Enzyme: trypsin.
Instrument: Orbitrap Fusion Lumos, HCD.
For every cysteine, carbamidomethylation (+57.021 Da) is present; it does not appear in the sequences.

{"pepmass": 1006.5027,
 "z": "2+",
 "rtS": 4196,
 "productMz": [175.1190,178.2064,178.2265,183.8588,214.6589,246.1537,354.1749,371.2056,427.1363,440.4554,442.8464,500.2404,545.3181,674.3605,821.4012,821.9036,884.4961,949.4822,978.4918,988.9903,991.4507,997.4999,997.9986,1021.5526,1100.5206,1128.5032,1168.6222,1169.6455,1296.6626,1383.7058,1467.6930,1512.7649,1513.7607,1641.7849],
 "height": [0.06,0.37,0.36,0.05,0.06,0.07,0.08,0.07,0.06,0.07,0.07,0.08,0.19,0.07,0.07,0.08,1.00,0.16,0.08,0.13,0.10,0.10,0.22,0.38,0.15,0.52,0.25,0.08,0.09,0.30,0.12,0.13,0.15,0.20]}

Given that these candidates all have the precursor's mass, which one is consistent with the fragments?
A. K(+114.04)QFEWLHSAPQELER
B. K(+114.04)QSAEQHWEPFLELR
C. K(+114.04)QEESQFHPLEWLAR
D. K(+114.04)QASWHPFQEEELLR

Choice C (K(+114.04)QEESQFHPLEWLAR).

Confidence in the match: near certain
Annotation: 175.12: y1; 246.15: y2; 545.32: y4; 674.36: y5; 884.50: y7; 1021.55: y8; 1168.62: y9; 1296.66: y10; 1383.71: y11; 1512.76: y12; 1641.78: y13; 821.40: y13++; 371.21: b2; 500.24: b3; 991.45: b7; 1128.50: b8; 1467.69: b11; 354.17: b2-NH3; 997.50: precursor-H2O++; 998.00: precursor-NH3++; 821.90: y13++ 13C; 1513.76: y12 13C